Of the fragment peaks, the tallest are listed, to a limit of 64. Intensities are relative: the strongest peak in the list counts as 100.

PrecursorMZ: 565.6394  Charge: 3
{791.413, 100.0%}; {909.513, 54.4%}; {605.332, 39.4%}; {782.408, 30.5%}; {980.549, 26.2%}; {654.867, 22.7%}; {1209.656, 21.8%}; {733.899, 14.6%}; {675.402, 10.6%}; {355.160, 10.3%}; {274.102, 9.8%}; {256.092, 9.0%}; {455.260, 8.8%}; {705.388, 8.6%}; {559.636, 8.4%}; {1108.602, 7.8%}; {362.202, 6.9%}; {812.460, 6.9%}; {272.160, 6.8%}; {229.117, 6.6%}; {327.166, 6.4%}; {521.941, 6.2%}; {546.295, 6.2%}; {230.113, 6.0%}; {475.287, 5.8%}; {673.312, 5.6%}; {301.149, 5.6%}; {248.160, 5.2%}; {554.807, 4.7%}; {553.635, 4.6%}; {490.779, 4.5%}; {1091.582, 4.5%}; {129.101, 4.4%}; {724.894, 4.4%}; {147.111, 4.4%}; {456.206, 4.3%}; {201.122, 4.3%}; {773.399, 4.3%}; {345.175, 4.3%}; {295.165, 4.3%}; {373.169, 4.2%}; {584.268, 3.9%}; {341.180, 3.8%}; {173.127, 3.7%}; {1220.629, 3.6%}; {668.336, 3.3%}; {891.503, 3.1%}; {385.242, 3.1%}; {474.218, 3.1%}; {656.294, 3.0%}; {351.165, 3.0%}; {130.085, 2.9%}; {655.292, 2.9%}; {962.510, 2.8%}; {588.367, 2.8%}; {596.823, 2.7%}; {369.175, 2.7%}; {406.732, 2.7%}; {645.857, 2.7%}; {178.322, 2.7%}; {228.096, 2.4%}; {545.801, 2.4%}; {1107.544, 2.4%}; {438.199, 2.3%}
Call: IDGTVTQAPHSLLNTK - confident
Modifications: none | Precursor mass error: -2.1 ppm | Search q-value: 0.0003 | Neutral mass: 1693.896 Da
Peak annotations: 147.11 = y1+, 248.16 = y2+, 362.20 = y3+, 475.29 = y4+, 588.37 = y5+, 675.40 = y6+, 812.46 = y7+, 406.73 = y7++, 909.51 = y8+, 455.26 = y8++, 980.55 = y9+, 490.78 = y9++, 1108.60 = y10+, 554.81 = y10++, 1209.66 = y11+, 605.33 = y11++, 654.87 = y12++, 705.39 = y13++, 733.90 = y14++, 791.41 = y15++, 229.12 = b2+, 1107.54 = b11+, 1220.63 = b12+, 129.10 = y1-H2O+, 130.09 = y1-NH3+, 345.18 = y3-NH3+, 891.50 = y8-H2O+, 1091.58 = y10-NH3+, 545.80 = y10-H2O++, 546.30 = y10-NH3++, 596.82 = y11-NH3++, 645.86 = y12-H2O++, 724.89 = y14-H2O++, 782.41 = y15-H2O++, 369.18 = b4-H2O+, 201.12 = a2+, 559.64 = p-H2O+++, 230.11 = internal TQ, 256.09 = internal DGT-H2O, 274.10 = internal DGT, 301.15 = internal TQA, 373.17 = internal DGTV

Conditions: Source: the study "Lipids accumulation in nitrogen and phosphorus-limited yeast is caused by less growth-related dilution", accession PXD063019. Species listed for the study: Yarrowia lipolytica and Rhodotorula toruloides. Recorded for this sample: strain: IFO0880; material: cells; method: label-free data-dependent acquisition, Orbitrap Fusion Lumos. Proteins were digested with trypsin. Which fragmentation method? HCD.